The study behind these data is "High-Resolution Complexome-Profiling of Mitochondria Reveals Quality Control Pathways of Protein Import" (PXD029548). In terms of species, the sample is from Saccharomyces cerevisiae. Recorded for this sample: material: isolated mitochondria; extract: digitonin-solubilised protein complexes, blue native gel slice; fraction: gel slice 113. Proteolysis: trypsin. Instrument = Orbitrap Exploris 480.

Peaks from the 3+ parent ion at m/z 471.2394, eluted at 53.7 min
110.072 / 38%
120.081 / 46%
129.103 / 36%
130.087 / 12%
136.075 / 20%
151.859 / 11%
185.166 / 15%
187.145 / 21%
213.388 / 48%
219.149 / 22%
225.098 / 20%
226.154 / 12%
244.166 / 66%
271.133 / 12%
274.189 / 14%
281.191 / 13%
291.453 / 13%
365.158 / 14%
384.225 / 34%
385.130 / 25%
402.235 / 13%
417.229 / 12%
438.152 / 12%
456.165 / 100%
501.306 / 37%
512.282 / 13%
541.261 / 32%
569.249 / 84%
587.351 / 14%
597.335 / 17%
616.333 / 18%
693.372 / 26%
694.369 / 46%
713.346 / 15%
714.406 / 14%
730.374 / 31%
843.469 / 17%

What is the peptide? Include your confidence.
HSC[Carbamidomethyl]AILNDVGTPK 0.99

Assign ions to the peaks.
110.072 is H immonium; 129.103 is y1-18; 130.087 is y1-17; 225.098 is b2; 226.154 is y2-18; 244.166 is y2; 384.225 is y4-18; 385.130 is b3; 402.235 is y4; 438.152 is b4-18; 456.165 is b4; 501.306 is y5; 569.249 is b5; 616.333 is y6; 713.346 is y7-17; 730.374 is y7; 843.469 is y8

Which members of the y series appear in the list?
y2, y4, y5, y6, y7 and y8.

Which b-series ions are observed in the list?
b2, b3, b4 and b5.